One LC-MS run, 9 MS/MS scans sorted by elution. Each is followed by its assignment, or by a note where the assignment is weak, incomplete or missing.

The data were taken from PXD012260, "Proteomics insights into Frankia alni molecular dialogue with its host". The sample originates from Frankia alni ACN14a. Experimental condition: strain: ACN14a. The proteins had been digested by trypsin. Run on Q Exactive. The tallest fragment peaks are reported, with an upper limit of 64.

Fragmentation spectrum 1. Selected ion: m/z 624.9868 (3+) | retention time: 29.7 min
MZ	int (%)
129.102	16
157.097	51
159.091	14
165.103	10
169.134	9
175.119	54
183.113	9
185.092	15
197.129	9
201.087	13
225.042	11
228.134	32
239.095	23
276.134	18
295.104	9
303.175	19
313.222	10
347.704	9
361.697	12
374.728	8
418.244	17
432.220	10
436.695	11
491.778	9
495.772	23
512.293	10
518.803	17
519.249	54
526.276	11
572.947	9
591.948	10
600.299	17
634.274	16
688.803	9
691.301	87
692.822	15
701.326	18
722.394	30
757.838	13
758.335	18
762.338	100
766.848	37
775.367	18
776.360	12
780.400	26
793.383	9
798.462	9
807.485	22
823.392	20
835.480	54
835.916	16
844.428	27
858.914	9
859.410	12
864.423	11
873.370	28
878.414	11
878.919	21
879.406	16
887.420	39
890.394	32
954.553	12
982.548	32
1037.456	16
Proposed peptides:
1. SPQGRPVIFQAGDSEAGR with an M+1 precursor 0.99
Chemical formula: C79H126N26O27
Assigned peaks:
175.119 → y1
303.175 → y3
432.220 → y4
519.249 → y5
634.274 → y6
691.301 → y7
762.338 → y8
890.394 → y9
1037.456 → y10
780.400 → y15++
844.428 → y16++
185.092 → b2
526.276 → b5
722.394 → b7
361.697 → b7++
835.480 → b8
418.244 → b8++
982.548 → b9
491.778 → b9++
873.370 → y9-NH3
436.695 → y9-H2O++
835.916 → y16-NH3++
157.097 → a2
807.485 → a8
954.553 → a9
169.134 → int(PV-CO)
197.129 → int(PV)
201.087 → int(EA)
276.134 → int(FQ)

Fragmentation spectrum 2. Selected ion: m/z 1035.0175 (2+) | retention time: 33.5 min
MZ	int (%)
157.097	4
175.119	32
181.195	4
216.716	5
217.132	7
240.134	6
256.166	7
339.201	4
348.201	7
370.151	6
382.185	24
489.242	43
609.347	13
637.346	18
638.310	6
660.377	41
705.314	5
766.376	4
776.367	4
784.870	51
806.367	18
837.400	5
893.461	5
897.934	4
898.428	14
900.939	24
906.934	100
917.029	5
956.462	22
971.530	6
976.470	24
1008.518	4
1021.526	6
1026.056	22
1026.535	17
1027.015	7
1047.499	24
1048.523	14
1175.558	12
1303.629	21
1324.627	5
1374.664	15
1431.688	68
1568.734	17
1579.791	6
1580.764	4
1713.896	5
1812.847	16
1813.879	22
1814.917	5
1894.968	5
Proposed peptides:
1. GVVPFHGAQQAGITTDAQDR with an M+1 precursor 0.99
Chemical formula: C88H138N28O30
Assigned peaks:
175.119 → y1
489.242 → y4
705.314 → y6
806.367 → y7
976.470 → y9
1047.499 → y10
1175.558 → y11
1303.629 → y12
1374.664 → y13
1431.688 → y14
1568.734 → y15
784.870 → y15++
1812.847 → y17
906.934 → y17++
956.462 → y18++
157.097 → b2
256.166 → b3
637.346 → b6
893.461 → b9
1021.526 → b10
1579.791 → b16
776.367 → y15-NH3++
897.934 → y17-H2O++
898.428 → y17-NH3++
609.347 → a6
382.185 → int(PFH)

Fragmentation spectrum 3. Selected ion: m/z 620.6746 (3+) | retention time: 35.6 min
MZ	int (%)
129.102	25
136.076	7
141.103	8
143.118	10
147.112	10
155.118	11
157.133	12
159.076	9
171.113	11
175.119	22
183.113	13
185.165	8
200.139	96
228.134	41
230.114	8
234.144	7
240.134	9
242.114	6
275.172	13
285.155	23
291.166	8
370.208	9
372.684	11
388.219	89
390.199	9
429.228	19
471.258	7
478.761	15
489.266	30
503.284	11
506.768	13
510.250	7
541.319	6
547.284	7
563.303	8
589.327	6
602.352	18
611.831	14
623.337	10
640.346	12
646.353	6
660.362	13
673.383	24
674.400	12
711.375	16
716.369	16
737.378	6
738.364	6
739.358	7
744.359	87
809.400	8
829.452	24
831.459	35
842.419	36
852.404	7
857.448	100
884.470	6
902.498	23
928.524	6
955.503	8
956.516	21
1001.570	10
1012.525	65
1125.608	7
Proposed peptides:
1. RLDSSGGAIVASAAITPGSK with an M+2 precursor 0.99
Chemical formula: C78H136N24O28
Assigned peaks:
147.112 → y1
234.144 → y2
291.166 → y3
388.219 → y4
489.266 → y5
602.352 → y6
673.383 → y7
831.459 → y9
902.498 → y10
1001.570 → y11
744.359 → b8
372.684 → b8++
857.448 → b9
429.228 → b9++
956.516 → b10
478.761 → b10++
129.102 → y1-H2O
370.208 → y4-H2O
471.258 → y5-H2O
716.369 → a8
829.452 → a9
928.524 → a10
143.118 → int(VA-CO)
159.076 → int(AS)
171.113 → int(VA)
230.114 → int(ASA)
242.114 → int(PGS)

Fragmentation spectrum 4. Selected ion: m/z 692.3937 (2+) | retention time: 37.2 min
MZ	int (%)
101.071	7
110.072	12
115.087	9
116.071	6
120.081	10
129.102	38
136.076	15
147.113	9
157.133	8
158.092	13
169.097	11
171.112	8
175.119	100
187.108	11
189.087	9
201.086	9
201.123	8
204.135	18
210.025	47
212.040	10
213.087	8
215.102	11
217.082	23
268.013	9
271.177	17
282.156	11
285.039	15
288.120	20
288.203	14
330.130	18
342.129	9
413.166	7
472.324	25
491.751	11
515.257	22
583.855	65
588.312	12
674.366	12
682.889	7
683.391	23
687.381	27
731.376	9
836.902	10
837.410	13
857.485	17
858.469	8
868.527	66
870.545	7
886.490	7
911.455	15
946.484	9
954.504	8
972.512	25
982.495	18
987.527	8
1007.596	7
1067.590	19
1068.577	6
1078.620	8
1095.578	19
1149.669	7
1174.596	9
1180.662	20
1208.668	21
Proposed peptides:
1. SEAARPAVEALLR with an M+1 precursor 0.99
Chemical formula: C59H103N19O19
Assigned peaks:
175.119 → y1
288.203 → y2
472.324 → y4
868.527 → y8
583.855 → y11++
217.082 → b2
288.120 → b3
515.257 → b5
911.455 → b9
982.495 → b10
491.751 → b10++
1095.578 → b11
1208.668 → b12
158.092 → y1-NH3
271.177 → y2-NH3
1007.596 → y9-NH3
1149.669 → y11-NH3
189.087 → a2
954.504 → a10
1067.590 → a11
1180.662 → a12
682.889 → prec-H2O++
169.097 → int(PA)
171.112 → int(AV)
201.086 → int(EA)
683.391 → prec-H2O++ 13C

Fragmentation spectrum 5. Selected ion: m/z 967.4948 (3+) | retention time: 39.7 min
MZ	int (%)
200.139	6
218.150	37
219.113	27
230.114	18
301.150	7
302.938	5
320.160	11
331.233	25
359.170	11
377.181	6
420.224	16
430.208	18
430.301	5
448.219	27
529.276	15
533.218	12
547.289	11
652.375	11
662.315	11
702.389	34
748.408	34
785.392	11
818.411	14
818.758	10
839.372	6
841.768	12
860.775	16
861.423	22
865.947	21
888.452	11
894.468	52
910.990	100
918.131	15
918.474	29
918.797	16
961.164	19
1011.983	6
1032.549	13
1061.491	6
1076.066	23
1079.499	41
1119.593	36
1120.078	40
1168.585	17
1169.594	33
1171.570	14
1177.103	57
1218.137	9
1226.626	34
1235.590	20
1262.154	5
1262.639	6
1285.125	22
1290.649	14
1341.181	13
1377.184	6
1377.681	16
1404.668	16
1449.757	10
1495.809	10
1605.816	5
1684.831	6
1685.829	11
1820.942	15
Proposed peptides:
1. FATGAVDSSKDPIDVARPPQC(+57.02)EQVLAK with an M+1 precursor 0.99
Chemical formula: C125H203N35O42S
Assigned peaks:
218.150 → y2
331.233 → y3
430.301 → y4
1169.594 → y10
1495.809 → y13
748.408 → y13++
910.990 → y16++
1032.549 → y18++
1076.066 → y19++
1119.593 → y20++
1177.103 → y21++
1226.626 → y22++
1262.154 → y23++
1290.649 → y24++
860.775 → y24+++
1341.181 → y25++
918.131 → y26+++
219.113 → b2
320.160 → b3
377.181 → b4
448.219 → b5
547.289 → b6
662.315 → b7
1079.499 → b11
1404.668 → b14
865.947 → b17++
1171.570 → b22++
1235.590 → b23++
1285.125 → b24++
1377.184 → b26++
200.139 → y2-H2O
1168.585 → y21-NH3++
359.170 → b4-H2O
430.208 → b5-H2O
529.276 → b6-H2O
1061.491 → b11-H2O
420.224 → a5
961.164 → prec-H2O+++
230.114 → int(ATG)
301.150 → int(ATGA)
652.375 → int(PIDVAR)
918.474 → y26+++ 13C
1377.681 → b26++ 13C

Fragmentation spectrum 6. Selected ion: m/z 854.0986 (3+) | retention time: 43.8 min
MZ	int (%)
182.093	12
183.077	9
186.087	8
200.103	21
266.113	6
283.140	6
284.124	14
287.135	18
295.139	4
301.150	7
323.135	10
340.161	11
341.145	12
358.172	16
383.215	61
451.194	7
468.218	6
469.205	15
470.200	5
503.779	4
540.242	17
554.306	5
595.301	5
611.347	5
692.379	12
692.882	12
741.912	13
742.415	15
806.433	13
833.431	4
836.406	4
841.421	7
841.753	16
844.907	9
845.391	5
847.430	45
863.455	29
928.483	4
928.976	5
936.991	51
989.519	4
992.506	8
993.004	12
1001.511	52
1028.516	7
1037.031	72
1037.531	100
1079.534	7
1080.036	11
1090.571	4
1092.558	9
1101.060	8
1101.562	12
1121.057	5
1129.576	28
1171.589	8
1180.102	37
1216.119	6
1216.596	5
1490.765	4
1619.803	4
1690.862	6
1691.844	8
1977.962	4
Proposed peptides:
1. QATGQAEFNEVYLTGVRVPDAHR with an M+2 precursor 0.99
Chemical formula: C111H172N34O36
Assigned peaks:
383.215 → y3
595.301 → y5
503.779 → y9++
554.306 → y10++
692.379 → y12++
741.912 → y13++
806.433 → y14++
863.455 → y15++
936.991 → y16++
1001.511 → y17++
1037.031 → y18++
1101.060 → y19++
1129.576 → y20++
1180.102 → y21++
200.103 → b2
301.150 → b3
358.172 → b4
833.431 → y7-NH3
989.519 → y9-NH3
1090.571 → y10-NH3
928.483 → y16-NH3++
992.506 → y17-H2O++
993.004 → y17-NH3++
1028.516 → y18-NH3++
1121.057 → y20-NH3++
1171.589 → y21-NH3++
182.093 → b2-H2O
183.077 → b2-NH3
283.140 → b3-H2O
284.124 → b3-NH3
340.161 → b4-H2O
341.145 → b4-NH3
468.218 → b5-H2O
469.205 → b5-NH3
540.242 → b6-NH3
1079.534 → b20-H2O++
847.430 → prec-H2O+++
186.087 → int(GQ)
287.135 → int(TGQ)
692.882 → y12++ 13C
742.415 → y13++ 13C
1037.531 → y18++ 13C
1080.036 → b20-H2O++ 13C
1101.562 → y19++ 13C

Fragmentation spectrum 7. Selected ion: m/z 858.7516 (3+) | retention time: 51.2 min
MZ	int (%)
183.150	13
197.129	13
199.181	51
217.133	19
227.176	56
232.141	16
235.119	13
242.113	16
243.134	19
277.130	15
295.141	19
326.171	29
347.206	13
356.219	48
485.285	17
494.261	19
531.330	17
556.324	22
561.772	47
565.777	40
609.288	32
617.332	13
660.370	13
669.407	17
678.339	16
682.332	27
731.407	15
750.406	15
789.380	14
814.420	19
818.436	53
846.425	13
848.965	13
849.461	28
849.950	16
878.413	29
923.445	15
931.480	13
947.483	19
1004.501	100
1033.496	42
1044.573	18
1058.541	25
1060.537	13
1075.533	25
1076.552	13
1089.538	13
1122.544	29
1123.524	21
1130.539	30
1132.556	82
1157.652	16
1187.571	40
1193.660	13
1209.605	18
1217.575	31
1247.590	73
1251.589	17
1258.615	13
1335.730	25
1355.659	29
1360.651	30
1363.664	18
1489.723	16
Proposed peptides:
1. TGSVAVNSPAPLDPGSPFGGM(+15.99)GASGIGR with an M+2 precursor 0.15
2. TGSVAVN(+0.98)SPAPLDPGSPFGGM(+15.99)GASGIGR with an M+1 precursor 0.15
3. something else 0.70
Either deamidation, or the instrument picked a heavier isotope.
Assigned peaks, assuming the first:
232.141 → y2
617.332 → y7
878.413 → y10
1122.544 → y12
561.772 → y12++
682.332 → y15++
1209.605 → b13
1363.664 → b15
814.420 → y10-CH4SO
1058.541 → y12-CH4SO

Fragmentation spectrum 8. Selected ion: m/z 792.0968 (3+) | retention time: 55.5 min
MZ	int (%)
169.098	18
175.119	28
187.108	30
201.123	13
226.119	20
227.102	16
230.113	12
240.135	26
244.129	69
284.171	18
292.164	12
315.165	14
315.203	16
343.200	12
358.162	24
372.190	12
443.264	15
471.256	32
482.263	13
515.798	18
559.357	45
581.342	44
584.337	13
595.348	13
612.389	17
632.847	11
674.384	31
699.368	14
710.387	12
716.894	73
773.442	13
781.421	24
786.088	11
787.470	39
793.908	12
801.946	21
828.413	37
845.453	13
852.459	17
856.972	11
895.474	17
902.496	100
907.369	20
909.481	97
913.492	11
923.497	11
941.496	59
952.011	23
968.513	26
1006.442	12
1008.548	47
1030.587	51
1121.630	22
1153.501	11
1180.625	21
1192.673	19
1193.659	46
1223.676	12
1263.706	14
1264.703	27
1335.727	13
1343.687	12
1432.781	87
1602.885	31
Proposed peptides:
1. KDAGVLDEIPAAYKDIDTVLAR with an M+1 precursor 0.99
Chemical formula: C105H173N27O35
Assigned peaks:
175.119 → y1
559.357 → y5
674.384 → y6
787.470 → y7
902.496 → y8
1030.587 → y9
515.798 → y9++
1193.659 → y10
1264.703 → y11
632.847 → y11++
1335.727 → y12
1432.781 → y13
716.894 → y13++
773.442 → y14++
895.474 → y16++
952.011 → y17++
244.129 → b2
315.165 → b3
372.190 → b4
471.256 → b5
584.337 → b6
699.368 → b7
828.413 → b8
941.496 → b9
1180.625 → b12
1343.687 → b13
793.908 → b15++
226.119 → b2-H2O
227.102 → b2-NH3
443.264 → a5
786.088 → prec-NH3+++
169.098 → int(PA)
201.123 → int(TV)
240.135 → int(PAA)
292.164 → int(YK)
358.162 → int(LDE)

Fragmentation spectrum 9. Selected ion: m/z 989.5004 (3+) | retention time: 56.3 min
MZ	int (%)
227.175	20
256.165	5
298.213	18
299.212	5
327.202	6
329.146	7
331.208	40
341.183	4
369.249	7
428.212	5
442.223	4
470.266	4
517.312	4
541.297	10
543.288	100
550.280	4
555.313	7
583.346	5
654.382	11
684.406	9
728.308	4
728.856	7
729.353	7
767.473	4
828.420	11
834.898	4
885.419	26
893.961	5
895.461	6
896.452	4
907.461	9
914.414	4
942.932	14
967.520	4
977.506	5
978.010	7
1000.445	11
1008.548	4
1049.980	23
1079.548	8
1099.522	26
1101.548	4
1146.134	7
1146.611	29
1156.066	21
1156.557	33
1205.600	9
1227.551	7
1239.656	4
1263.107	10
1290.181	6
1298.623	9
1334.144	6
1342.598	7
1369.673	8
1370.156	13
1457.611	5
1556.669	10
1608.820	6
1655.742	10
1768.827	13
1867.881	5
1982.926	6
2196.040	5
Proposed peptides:
1. LLAAADVLVVDDTPDELDRDGLDPDGVR with an M+2 precursor 0.99
Chemical formula: C126H206N34O48
Assigned peaks:
331.208 → y3
543.288 → y5
828.420 → y8
550.280 → y10++
728.856 → y13++
834.898 → y15++
885.419 → y16++
942.932 → y17++
1000.445 → y18++
1049.980 → y19++
1099.522 → y20++
1156.066 → y21++
1205.600 → y22++
1263.107 → y23++
1298.623 → y24++
1334.144 → y25++
1369.673 → y26++
227.175 → b2
298.213 → b3
369.249 → b4
555.313 → b6
654.382 → b7
767.473 → b8
256.165 → int(LAA)
327.202 → int(LAAA)
329.146 → int(AAAD)
729.353 → y13++ 13C